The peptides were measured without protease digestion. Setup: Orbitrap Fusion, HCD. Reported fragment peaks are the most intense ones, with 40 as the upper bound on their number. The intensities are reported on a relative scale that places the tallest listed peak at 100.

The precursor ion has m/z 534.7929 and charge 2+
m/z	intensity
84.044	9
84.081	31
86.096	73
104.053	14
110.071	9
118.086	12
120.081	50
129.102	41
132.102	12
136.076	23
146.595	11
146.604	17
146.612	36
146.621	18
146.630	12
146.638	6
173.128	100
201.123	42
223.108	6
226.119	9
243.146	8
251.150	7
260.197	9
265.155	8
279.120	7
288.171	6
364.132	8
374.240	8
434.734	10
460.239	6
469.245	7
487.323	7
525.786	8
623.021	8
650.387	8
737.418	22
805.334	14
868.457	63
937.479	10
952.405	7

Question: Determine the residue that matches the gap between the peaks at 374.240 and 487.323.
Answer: The spacing comes out at 113.083. That corresponds to leucine or isoleucine (L/I), residue mass 113.084.

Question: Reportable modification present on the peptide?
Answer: None.

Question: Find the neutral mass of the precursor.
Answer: That works out to 1067.571 Da: (m/z − 1.00728) × 2.

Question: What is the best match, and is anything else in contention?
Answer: SIMSYLNKL
Est. probability: 99%

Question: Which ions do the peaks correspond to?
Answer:
- 132.102: y1
- 260.197: y2
- 374.240: y3
- 487.323: y4
- 650.387: y5
- 737.418: y6
- 868.457: y7
- 434.734: y7²⁺
- 201.123: b2
- 937.479: b8
- 469.245: b8²⁺
- 460.239: b8-H2O²⁺
- 173.128: a2
- 525.786: precursor-H2O²⁺
- 243.146: int NK
- 84.081: K-NH3 immonium
- 86.096: L/I immonium
- 104.053: M immonium
- 136.076: Y immonium